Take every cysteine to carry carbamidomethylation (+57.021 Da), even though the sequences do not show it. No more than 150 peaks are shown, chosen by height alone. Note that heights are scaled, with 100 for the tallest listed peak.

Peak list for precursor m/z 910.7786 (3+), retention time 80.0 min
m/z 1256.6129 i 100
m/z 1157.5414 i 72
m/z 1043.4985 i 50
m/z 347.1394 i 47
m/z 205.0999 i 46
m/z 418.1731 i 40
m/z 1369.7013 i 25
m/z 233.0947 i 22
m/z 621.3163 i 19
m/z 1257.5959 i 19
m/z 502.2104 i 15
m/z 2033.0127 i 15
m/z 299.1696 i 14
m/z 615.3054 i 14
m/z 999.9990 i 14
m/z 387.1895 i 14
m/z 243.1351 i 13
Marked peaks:
621.3163  y6
1043.4985  y10
1157.5414  y11
1256.6129  y12
1369.7013  y13
233.0947  b2
347.1394  b3
418.1731  b4
205.0999  a2
299.1696  int NAL
Ranking:
- TMNALESIDSGELIVNGHEVTNASTK	90%
PTMs: none; Theoretical neutral mass: 2729.3178 Da; Precursor mass error: -1.4 ppm; Bonds covered: 8 of 25; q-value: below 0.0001; Protein: Amino acid ABC transporter ATP-binding protein (IGS65_001115, A0AAX1K3Q1); Protein positions: 48-73; Taxon: Streptococcus mutans; Precursor neutral mass: 2729.314 Da; Order taken from the database: T1-M2, L5-L13, G17-V20, T21-K26

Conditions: The sample comes from Streptococcus mutans serotype C. Streptococcus mutans wild type and deletion mutants of sortase A and the 4'-phosphopantetheinyl transferase Sfp were compared. These runs are the proteomes of cytoplasmic membrane preparations from each strain. The design tests how the gene deletions change the membrane proteome. Experimental condition: material: cytoplasmic membrane; medium: Terleckyj defined medium; genotype: sfp deletion. Proteolysis was carried out with trypsin. The data come from Q Exactive HF.